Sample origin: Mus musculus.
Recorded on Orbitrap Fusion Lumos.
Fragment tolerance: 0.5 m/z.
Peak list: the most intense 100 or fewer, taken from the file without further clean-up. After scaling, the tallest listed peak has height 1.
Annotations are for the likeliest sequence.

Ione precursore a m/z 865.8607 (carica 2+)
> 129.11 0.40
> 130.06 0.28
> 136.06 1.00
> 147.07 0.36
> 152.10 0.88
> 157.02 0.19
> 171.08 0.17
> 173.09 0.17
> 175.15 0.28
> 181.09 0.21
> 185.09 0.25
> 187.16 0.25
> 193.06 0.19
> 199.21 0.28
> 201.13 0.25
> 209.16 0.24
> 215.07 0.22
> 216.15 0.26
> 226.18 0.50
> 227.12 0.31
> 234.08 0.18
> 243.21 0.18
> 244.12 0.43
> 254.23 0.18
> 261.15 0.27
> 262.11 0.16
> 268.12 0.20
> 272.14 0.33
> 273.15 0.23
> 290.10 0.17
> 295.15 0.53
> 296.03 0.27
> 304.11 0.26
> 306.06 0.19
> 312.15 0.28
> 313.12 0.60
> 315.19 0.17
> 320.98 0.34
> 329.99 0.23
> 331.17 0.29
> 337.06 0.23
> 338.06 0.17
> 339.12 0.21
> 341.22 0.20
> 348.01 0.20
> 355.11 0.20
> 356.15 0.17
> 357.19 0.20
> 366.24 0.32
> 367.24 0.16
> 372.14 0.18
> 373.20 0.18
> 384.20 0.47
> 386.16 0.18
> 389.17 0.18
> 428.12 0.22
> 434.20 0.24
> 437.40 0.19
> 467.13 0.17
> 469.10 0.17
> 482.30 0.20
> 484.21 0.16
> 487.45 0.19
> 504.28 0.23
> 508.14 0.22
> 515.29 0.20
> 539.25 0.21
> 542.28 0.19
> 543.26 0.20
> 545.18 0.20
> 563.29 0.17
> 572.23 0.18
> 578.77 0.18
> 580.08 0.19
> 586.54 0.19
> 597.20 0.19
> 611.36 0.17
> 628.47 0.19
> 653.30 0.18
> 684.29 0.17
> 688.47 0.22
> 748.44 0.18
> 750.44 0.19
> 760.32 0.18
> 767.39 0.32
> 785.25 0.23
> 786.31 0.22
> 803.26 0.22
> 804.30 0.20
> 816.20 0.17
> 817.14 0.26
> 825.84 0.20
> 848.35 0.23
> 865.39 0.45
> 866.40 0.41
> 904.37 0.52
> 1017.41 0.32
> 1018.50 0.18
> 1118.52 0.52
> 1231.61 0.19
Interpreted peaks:
129.11,y1-H2O
147.07,y1
216.15,a2
226.18,b2-H2O
243.21,y2-H2O
244.12,b2
261.15,y2
313.12,b3-H2O
331.17,b3
373.20,y3-NH3
384.20,b4-H2O
504.28,y4
515.29,b5
803.26,y7-H3PO4
817.14,p-H3PO4²⁺
904.37,y8-H3PO4
1017.41,y9-H3PO4
1018.50,y9-H3PO4 13C
1118.52,y10-H3PO4
1231.61,y11-H3PO4
Candidates:
* ENSALTLTDS(+79.97)DNENK: fairly confident, 95%
Modifications: phosphorylation on S10
Protein match: Teneurin-2 (Tenm2, Q9WTS5)
Protein positions: 148-162
Observed mass: 1729.707 Da